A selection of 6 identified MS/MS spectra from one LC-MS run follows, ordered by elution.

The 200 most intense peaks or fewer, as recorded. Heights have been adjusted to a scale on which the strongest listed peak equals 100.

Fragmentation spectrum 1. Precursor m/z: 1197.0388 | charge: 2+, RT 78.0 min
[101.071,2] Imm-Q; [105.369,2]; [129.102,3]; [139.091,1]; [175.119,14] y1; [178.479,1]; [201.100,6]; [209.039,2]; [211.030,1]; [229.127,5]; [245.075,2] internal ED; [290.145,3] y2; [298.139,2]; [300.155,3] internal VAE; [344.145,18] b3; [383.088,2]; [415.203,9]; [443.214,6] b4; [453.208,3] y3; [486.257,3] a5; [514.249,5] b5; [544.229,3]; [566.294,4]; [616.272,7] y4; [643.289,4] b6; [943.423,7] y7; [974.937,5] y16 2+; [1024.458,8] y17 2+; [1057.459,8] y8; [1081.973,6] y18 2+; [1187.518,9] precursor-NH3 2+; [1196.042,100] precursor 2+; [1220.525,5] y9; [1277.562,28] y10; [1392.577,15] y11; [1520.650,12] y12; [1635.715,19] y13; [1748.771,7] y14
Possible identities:
1. VEDVAELDKDGYNAQQYYDR isolated at M+2 (confidence 99%)

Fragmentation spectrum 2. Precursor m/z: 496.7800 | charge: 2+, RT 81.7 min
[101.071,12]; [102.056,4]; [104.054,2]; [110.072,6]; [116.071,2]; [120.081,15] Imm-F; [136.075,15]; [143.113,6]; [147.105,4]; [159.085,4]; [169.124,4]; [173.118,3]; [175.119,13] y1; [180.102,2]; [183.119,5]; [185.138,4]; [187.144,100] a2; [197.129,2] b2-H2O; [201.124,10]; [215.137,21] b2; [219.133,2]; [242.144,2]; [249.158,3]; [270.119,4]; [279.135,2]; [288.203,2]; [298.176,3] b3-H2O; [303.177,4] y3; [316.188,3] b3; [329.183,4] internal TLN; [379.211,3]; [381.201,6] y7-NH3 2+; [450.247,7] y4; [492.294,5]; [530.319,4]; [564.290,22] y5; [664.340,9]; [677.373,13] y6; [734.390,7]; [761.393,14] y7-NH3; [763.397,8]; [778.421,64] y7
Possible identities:
1. TITLNFAGR (confidence 99%)
Precursor mass error: +0.4 ppm

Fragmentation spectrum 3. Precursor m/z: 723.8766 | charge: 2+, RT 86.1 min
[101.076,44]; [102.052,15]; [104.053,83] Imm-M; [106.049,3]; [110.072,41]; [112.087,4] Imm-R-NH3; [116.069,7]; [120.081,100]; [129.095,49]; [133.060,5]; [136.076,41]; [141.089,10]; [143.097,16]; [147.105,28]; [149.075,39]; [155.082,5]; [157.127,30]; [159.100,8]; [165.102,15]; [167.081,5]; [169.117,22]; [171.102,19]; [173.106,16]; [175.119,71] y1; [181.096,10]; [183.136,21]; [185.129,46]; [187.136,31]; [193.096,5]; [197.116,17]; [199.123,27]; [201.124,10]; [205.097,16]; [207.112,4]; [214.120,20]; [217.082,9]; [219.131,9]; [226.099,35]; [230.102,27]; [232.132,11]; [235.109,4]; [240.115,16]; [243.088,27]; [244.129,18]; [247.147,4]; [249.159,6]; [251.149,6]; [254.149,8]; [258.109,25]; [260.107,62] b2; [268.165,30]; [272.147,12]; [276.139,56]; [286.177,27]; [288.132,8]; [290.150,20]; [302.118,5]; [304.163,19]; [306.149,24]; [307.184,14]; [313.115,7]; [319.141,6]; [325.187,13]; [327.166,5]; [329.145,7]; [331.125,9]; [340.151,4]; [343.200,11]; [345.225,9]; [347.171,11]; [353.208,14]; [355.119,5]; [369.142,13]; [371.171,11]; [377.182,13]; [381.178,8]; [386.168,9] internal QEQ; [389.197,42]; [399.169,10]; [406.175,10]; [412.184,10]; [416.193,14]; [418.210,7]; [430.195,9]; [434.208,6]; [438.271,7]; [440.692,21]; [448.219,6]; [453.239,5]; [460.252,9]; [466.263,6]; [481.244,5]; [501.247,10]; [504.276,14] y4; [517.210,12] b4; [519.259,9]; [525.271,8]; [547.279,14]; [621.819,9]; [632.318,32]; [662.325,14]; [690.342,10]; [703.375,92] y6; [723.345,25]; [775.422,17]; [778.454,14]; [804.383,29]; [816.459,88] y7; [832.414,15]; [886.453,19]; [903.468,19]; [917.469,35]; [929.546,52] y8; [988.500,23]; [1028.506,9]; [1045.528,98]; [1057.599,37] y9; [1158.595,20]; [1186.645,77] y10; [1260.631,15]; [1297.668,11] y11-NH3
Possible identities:
1. MQEQLLAQDLTR isolated at M+1 (confidence 99%)

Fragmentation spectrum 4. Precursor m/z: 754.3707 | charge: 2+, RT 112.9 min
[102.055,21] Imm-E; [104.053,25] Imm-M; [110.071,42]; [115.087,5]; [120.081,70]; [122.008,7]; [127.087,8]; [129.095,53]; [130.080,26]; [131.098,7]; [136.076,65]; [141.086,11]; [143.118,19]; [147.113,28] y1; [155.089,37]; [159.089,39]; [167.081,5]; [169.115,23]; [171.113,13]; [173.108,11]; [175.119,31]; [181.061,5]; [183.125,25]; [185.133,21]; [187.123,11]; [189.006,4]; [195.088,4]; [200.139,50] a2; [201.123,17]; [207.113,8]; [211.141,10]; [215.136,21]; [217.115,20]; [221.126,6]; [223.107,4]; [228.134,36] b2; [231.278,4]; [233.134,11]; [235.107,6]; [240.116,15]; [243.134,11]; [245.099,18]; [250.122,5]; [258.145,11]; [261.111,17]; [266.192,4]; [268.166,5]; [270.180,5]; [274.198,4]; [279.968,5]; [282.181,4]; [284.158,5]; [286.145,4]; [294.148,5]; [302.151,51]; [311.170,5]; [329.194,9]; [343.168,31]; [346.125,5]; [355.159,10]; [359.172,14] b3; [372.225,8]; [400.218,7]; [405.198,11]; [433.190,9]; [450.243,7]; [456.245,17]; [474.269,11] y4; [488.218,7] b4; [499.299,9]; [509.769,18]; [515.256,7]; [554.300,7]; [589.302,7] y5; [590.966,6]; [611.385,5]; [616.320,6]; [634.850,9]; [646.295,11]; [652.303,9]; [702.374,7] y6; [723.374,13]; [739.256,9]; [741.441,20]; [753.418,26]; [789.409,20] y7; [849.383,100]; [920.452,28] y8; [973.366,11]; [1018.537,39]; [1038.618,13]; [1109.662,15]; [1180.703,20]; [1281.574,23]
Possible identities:
1. NLMEVMSLDNNVK isolated at M+1 (confidence 95%)

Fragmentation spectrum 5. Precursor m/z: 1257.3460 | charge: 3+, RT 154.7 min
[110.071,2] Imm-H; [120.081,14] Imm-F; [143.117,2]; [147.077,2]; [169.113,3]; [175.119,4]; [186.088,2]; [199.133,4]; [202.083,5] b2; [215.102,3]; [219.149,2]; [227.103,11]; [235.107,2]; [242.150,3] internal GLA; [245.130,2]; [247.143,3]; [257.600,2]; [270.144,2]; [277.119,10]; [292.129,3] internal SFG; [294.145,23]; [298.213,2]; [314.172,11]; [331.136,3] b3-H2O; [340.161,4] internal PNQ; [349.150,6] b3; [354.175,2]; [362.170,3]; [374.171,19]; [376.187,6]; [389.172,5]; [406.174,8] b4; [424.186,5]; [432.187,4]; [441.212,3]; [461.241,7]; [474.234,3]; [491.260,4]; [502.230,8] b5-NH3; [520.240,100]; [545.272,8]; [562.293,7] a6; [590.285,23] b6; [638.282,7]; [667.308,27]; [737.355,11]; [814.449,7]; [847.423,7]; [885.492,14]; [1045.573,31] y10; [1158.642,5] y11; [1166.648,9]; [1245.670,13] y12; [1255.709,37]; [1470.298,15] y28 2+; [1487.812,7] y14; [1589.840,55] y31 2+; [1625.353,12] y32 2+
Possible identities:
1. NSFGLAPAAPLQVHAPLAPNQSVEISLPLNTVGSVMK isolated at M+2 (confidence 90%)

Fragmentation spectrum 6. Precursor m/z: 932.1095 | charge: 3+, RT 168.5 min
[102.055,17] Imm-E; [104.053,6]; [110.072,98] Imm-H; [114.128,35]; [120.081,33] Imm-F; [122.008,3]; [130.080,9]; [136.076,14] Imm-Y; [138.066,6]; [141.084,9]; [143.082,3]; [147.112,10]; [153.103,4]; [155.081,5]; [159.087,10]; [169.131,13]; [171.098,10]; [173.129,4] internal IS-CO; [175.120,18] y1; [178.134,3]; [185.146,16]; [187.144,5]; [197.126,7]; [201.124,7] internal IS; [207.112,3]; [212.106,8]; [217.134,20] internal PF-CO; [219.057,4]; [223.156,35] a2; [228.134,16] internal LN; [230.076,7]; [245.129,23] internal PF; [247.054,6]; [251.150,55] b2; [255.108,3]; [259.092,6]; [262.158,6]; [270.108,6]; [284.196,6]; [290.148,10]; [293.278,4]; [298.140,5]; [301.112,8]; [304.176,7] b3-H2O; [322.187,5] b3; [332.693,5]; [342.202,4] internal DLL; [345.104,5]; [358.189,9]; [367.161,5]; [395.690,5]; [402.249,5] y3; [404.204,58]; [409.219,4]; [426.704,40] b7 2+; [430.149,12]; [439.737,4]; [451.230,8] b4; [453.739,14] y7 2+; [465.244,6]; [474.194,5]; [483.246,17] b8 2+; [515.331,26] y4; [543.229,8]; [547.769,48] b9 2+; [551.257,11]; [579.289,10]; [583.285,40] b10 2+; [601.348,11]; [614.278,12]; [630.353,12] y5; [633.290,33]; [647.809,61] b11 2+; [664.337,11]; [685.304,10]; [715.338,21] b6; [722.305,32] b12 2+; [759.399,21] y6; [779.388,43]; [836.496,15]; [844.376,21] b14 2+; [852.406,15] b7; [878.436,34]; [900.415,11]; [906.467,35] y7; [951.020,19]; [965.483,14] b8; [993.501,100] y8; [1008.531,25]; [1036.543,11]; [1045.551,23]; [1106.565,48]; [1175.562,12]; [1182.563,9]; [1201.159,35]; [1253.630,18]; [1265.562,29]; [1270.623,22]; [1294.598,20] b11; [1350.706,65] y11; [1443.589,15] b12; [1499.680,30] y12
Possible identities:
1. HLAEYTHIEAEC[Methylthio]PFISFEDLLNR isolated at M+1 (confidence 99%)

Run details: Organism of origin: Gallus gallus. The study asks how chicken astrovirus infection, linked to white chick syndrome, changes the spleen proteome. Twenty-one-day-old specific-pathogen-free White Leghorn chickens were orally infected with the virus or given PBS, and spleens taken 4 days later were compared by label-free quantitative proteomics and integrated with earlier RNA-seq data. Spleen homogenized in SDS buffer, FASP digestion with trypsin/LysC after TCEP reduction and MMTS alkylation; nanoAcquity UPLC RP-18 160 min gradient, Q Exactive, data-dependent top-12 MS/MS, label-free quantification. Enzyme used for proteolysis: trypsin. Measurements were performed with Q Exactive as the instrument.